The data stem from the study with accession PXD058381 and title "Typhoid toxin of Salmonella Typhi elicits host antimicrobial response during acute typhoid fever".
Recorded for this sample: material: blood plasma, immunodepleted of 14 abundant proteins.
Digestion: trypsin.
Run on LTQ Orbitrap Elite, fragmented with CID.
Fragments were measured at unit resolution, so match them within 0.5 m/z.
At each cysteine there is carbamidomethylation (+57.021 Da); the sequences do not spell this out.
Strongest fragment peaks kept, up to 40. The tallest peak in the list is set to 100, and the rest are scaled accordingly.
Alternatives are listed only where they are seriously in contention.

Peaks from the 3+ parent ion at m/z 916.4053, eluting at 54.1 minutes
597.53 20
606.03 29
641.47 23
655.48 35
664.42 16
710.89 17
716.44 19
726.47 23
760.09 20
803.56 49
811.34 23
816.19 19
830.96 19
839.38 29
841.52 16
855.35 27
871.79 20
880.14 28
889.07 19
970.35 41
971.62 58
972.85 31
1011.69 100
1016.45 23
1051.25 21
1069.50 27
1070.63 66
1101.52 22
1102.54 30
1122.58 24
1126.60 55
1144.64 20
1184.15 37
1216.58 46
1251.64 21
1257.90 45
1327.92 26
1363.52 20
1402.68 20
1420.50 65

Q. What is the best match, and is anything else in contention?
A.
1. KGISTSAASPAVGTVGM(ox)DMDEDDDFSK 95%

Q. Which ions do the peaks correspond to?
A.
726.47,y6
855.35,y7
970.35,y8
1101.52,y9
1216.58,y10
1363.52,y11
1420.50,y12
710.89,y12^2
839.38,y15^2
889.07,y16^2
1016.45,y19^2
716.44,b8
803.56,b9
971.62,b11
1070.63,b12
1327.92,b15
664.42,b15^2
1011.69,b21^2
1126.60,b23^2
1184.15,b24^2
1257.90,b25^2
880.14,y16-H2O^2
606.03,b14-H2O^2
655.48,b15-H2O^2

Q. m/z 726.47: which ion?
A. The ion y6 gives the peak at m/z 726.47; it corresponds to the last 6 residues (DDDFSK), charge 1+.

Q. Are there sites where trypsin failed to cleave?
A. Cleavage was missed after K1, for a total of 1.